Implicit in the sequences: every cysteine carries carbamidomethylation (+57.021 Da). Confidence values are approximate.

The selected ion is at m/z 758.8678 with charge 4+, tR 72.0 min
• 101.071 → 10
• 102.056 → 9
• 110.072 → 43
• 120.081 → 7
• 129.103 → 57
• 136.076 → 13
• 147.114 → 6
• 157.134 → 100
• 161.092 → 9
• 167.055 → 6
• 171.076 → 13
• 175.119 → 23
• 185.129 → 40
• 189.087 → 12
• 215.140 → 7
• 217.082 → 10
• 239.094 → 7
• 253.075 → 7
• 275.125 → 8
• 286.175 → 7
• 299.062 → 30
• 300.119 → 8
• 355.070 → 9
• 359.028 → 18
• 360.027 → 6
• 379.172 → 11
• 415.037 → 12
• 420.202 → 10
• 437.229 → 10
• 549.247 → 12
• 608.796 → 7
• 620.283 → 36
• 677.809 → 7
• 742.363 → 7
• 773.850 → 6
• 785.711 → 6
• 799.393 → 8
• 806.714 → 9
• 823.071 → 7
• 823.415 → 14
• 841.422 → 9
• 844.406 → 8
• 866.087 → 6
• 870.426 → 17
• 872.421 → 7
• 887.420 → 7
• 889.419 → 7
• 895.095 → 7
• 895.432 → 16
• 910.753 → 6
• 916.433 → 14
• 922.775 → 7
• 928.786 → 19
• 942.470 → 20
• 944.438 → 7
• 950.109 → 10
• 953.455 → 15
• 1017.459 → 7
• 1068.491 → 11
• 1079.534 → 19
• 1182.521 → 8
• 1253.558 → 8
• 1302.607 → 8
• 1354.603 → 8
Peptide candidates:
  ALTSELANARDESKKTANDM[+15.9949]IHAENMR, probability 99%
Modified residues: oxidation on M20; Cleavages seen: 13 of 26; Protein match: Moesin (MSN, P26038); Residues: 524-550; Precursor neutral mass: 3031.442 Da
What each peak is: 175.119 y1, 420.202 y3, 549.247 y4, 275.125 y4(2+), 620.283 y5, 379.172 y6(2+), 870.426 y7, 1017.459 y8, 773.850 y13(2+), 806.714 y21(3+), 844.406 y22(3+), 887.420 y23(3+), 916.433 y24(3+), 950.109 y25(3+), 185.129 b2, 286.175 b3, 953.455 b26(3+), 1068.491 y9-CH4SO, 872.421 y15-H2O(2+), 942.470 b18-NH3(2+), 157.134 a2, 161.092 int TS-CO, 171.076 int TS-H2O, 189.087 int TS, 215.140 int LT, 217.082 int SE, 102.056 imm(E), 110.072 imm(H)

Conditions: The sample material stems from Homo sapiens. Protein digestion was performed with trypsin. These are HCD spectra.